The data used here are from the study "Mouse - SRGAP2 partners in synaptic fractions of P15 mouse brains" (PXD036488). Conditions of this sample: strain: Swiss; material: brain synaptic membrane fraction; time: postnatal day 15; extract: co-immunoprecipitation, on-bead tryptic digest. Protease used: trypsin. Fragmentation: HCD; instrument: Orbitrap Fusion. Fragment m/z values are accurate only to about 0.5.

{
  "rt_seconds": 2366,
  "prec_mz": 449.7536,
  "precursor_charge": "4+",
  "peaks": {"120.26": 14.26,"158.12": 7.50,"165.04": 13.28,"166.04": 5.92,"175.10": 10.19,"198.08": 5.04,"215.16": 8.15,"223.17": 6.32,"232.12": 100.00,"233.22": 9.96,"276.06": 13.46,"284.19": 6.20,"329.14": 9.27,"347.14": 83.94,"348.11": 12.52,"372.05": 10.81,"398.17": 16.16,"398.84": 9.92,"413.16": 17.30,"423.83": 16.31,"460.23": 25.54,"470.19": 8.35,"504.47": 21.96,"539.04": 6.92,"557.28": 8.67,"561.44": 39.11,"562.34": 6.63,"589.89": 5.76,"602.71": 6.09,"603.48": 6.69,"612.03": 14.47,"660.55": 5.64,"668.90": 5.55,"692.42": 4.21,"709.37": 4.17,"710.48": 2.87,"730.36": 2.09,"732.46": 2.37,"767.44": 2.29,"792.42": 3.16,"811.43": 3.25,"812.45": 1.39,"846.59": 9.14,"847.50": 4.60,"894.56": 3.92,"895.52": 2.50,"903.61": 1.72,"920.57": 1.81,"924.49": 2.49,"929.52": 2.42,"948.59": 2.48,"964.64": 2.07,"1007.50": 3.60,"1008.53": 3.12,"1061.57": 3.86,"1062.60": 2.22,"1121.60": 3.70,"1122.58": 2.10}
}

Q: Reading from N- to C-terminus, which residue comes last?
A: Arginine (R)

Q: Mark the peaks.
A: y1 +R 175.10, y2 +G 232.12, y3 +D 347.14, y4 +I 460.23, y12 2+ 692.42, b2 +FQ 276.06, b3 +H 413.16, b6 2+ +ILR 398.17, b7 +V 894.56, b8 +L 1007.50, b8 2+ 504.47, b9 +N 1121.60, b9 2+ 561.44, b10 2+ +T 612.03, b11 2+ +N 668.90, b14 2+ +IDG 811.43, y1-NH3 158.12, y2-NH3 215.16, y3-H2O 329.14, y5-NH3 557.28, a6 767.44, b7 iso1 895.52, b9 iso1 1122.58

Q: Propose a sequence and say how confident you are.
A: FQHILRVLNTNIDGR, 0.99